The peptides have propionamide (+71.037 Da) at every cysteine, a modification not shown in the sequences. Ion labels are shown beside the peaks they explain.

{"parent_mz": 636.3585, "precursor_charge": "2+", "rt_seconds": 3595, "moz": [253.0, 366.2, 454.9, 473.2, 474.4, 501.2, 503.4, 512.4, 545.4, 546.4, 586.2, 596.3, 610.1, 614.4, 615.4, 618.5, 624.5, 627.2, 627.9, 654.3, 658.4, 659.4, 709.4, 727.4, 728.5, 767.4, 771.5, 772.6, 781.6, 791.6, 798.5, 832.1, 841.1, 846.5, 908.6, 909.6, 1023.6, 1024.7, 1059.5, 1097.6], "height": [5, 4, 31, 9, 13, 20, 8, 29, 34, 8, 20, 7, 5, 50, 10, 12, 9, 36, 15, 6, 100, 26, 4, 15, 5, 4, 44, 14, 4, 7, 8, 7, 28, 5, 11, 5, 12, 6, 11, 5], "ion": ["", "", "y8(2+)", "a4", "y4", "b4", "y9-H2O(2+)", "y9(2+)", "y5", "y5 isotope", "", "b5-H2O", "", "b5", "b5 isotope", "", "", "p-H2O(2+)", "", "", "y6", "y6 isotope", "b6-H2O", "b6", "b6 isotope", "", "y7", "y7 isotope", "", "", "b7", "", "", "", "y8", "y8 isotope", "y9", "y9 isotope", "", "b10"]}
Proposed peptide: TFDHIIASLVR - 99%
Calculated monoisotopic mass: 1270.7034 Da
Mass error: -0.7 ppm
Bonds covered: 7 of 10
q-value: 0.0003
Precursor neutral mass: 1270.702 Da
Residues whose order the peaks leave open: T1-F2, S8-V10

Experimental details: Differential ultracentrifugation (10 000 S and 100 S), protein extraction, SDS-PAGE with 10 slices per lane, in-gel trypsin digestion, C18 ZipTip cleanup, Easy-nLC II nano-HPLC with LTQ Orbitrap Velos MS/MS. Experimental condition: run type: fraction series; organism: Methanosaeta and Candidatus Velamenicoccus archaeovorus (enrichment culture); material: cells; medium: methanogenic medium with limonene as carbon source; fraction: gel slice 10. The sample was digested using trypsin. Spectra from LTQ Orbitrap Velos, fragmentation method CID. Fragment masses are of low resolution, good to about 0.5 m/z.